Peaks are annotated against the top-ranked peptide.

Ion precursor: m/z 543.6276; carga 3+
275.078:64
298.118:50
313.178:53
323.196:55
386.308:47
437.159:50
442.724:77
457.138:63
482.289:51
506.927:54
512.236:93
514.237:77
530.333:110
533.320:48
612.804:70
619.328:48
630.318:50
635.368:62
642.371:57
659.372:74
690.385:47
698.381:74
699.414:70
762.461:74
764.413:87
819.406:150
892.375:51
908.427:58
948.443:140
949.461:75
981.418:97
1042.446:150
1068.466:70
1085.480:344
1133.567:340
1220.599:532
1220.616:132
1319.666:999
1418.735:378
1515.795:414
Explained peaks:
y(4)	530.333
y(5)	659.372
y(6)	819.406
y(7)	948.443
y(9)	1133.567
y(10)	1220.599
y(11)	1319.666
y(12)	1418.735
y(13)	1515.795
Best match: IPVVSGKEC[+57.0215]EEIIR
Probability correct: 99%
Monoisotopic mass: 1627.8603 Da
Error: +0.4 ppm
Share of listed intensity explained: 57%
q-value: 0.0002
Organism: Homo sapiens
Residues whose order the peaks leave open: G6-K7, E11-R14

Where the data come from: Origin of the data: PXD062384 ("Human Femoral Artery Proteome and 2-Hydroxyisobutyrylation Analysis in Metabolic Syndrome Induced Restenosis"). Sample source (organism): Homo sapiens. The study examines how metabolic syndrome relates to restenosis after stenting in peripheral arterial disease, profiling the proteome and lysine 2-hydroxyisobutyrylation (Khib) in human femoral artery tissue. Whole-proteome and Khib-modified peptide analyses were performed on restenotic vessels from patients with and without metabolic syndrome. Enzyme used for proteolysis: trypsin. The experiment used timsTOF Pro as its mass spectrometer. Note that fragments of known charge are reported as if singly charged.